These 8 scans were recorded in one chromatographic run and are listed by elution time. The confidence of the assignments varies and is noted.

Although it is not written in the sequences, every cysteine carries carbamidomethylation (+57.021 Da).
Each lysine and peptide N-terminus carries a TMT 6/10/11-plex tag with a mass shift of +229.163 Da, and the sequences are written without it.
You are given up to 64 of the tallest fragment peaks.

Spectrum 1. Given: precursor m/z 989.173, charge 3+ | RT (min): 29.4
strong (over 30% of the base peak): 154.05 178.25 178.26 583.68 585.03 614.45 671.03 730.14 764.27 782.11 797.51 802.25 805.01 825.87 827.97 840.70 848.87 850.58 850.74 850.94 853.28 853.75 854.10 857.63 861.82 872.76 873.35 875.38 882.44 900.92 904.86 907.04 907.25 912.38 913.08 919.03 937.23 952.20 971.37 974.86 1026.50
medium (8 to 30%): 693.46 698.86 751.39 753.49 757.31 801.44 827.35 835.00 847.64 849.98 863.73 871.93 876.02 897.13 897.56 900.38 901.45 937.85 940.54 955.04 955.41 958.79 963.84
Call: no reliable match

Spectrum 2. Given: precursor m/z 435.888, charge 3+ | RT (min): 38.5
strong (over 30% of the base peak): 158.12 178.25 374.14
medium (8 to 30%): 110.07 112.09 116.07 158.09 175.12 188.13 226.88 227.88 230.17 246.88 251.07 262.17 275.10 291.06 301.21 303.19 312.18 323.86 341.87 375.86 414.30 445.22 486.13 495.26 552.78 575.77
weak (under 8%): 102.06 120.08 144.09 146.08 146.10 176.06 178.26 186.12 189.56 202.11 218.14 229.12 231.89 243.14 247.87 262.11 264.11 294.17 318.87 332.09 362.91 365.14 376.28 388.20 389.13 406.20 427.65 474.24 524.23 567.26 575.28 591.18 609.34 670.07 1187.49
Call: no peptide assigned

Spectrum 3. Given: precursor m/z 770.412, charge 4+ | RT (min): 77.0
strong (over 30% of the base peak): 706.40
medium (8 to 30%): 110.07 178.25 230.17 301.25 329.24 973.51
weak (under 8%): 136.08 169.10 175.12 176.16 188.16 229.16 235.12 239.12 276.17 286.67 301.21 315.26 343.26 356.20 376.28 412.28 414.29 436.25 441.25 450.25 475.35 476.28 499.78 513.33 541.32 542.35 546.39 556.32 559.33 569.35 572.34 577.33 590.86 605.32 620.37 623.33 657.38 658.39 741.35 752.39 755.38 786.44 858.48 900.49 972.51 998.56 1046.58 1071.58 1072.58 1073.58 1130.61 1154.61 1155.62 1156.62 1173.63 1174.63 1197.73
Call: RADTPEVLLPEHEQEATEEEAVK - 0.90
Peak annotations:
376.28	y_1
475.35	y_2
546.39	y_3
572.34	b_3
286.67	b_3^2
450.25	b_6^2
998.56	b_7
499.78	b_7^2
556.32	b_8^2
110.07	H immonium
230.17	intact tag

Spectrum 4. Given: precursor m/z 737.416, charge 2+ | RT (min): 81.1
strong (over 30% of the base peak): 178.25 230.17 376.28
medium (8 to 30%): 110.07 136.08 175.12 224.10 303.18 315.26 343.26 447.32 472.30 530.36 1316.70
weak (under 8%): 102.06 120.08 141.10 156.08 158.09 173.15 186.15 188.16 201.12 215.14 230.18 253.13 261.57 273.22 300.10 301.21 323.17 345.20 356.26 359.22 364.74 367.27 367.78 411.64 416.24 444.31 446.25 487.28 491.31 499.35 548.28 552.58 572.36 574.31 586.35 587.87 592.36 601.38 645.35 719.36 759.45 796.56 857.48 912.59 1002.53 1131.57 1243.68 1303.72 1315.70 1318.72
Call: IEVTSPLSDQR - 0.70; else none of these - 0.30
Peak annotations:
175.12	y_1
303.18	y_2
1002.53	y_9
1131.57	y_10
343.26	b_1
472.30	b_2
759.45	b_5
158.09	y_1-17
315.26	a_1
444.31	a_2
102.06	E immonium
230.17	intact tag

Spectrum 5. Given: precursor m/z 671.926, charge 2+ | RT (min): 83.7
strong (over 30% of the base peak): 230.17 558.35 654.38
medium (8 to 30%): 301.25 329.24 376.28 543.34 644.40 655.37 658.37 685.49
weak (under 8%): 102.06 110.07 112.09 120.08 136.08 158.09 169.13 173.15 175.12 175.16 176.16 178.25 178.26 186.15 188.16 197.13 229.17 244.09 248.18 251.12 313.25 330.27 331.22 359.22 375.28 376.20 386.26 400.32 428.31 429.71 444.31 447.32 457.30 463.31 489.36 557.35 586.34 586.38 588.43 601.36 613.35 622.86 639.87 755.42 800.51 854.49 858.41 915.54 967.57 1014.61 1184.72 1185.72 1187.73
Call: unknown

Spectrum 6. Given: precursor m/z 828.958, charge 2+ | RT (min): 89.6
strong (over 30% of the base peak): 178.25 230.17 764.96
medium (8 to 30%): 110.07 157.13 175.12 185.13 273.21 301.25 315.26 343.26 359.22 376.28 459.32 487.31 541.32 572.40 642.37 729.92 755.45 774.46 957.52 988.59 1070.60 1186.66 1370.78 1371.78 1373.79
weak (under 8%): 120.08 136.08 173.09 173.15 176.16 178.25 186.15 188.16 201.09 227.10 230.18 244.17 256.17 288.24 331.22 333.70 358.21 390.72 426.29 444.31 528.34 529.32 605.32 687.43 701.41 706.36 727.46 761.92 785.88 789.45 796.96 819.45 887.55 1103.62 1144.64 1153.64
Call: LM(ox)DTISDLM(ox)K - 0.55; else none of these - 0.45
Peak annotations:
376.28	y_1
343.26	b_1
605.32	b_3
706.36	b_4
819.45	b_5
459.32	y_2-64
572.40	y_3-64
687.43	y_4-64
774.46	y_5-64
887.55	y_6-64
988.59	y_7-64
1103.62	y_8-64
426.29	b_2-64
541.32	b_3-64
642.37	b_4-64
755.45	b_5-64
957.52	b_7-64
1070.60	b_8-64
315.26	a_1
796.96	precursor-64^2
230.17	intact tag

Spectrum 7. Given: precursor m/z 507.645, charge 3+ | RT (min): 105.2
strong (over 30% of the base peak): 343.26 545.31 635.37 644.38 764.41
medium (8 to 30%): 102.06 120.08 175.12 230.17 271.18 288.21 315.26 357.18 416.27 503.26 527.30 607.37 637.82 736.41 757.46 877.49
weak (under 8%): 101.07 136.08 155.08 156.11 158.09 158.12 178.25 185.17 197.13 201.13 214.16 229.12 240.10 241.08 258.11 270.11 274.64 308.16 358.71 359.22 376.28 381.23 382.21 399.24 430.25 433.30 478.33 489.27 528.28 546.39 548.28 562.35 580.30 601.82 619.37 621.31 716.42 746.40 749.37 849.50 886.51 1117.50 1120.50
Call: EFDQLIGLK - 0.40; else none of these - 0.60
Peak annotations:
376.28	y_1
546.39	y_3
359.22	b_1
621.31	b_3
749.37	b_4
101.07	Q immonium
102.06	E immonium
120.08	F immonium
230.17	intact tag

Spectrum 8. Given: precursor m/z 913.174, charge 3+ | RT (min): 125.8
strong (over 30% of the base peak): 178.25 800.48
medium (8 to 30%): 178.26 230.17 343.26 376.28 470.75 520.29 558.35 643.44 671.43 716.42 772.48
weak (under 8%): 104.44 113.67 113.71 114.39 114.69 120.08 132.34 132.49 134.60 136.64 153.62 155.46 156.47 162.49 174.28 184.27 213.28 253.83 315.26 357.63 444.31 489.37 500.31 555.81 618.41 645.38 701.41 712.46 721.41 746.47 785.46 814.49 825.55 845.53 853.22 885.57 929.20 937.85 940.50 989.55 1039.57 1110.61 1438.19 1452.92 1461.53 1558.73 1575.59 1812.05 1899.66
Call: AILNAIFSTSVCELDQQELK - 0.90
Peak annotations:
376.28	y_1
489.37	y_2
618.41	y_3
746.47	y_4
989.55	y_6
712.46	b_5
825.55	b_6
120.08	F immonium
230.17	intact tag

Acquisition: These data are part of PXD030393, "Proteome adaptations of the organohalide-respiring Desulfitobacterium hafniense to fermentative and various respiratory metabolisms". The biological material was derived from Desulfitobacterium hafniense DCB-2. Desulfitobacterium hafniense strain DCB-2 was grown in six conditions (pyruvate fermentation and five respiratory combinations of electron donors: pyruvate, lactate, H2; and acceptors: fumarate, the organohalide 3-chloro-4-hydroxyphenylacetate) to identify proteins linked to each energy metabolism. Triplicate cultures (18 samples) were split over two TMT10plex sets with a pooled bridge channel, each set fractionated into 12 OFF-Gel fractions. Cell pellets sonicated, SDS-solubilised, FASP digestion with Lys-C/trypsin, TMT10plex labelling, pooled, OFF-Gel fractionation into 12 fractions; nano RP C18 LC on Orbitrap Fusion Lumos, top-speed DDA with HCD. Peptides were generated by digestion with trypsin. Acquisition: HCD on Orbitrap Fusion Lumos.